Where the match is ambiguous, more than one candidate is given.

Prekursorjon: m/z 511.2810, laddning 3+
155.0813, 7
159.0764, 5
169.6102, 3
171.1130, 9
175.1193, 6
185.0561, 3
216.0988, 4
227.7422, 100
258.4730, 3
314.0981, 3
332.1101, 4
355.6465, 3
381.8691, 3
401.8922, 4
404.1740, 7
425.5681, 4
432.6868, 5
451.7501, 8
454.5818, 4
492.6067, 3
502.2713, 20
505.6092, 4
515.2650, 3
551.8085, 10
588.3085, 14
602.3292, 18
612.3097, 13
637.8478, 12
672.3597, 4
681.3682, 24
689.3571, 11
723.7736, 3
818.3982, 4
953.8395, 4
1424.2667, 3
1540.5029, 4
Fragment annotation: y1 175.1193 | y9²⁺ 451.7501 | y10²⁺ 502.2713 | y11²⁺ 551.8085 | y12²⁺ 602.3292 | y13²⁺ 637.8478 | y13³⁺ 425.5681 | y14²⁺ 681.3682 | y14³⁺ 454.5818 | b2 171.1130 | y5-NH3 515.2650 | y14-H2O²⁺ 672.3597 | prec-NH3³⁺ 505.6092 | int. TGG 216.0988
Proposed peptide: GLSATVTGGQKGRGSR
P(correct): 90%
Alternative assignments: none close
Modifications: none | Error: -1.0 ppm | Share of listed intensity explained: 39% | Backbone bonds with an ion: 7 of 15 | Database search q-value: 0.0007 | Observed mass: 1530.821 Da | Residues the ladder does not order: G1-L2, G8-S15

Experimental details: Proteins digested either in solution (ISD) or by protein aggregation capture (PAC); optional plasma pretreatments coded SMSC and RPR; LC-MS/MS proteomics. Protease: trypsin. Note that fragmentation was by HCD.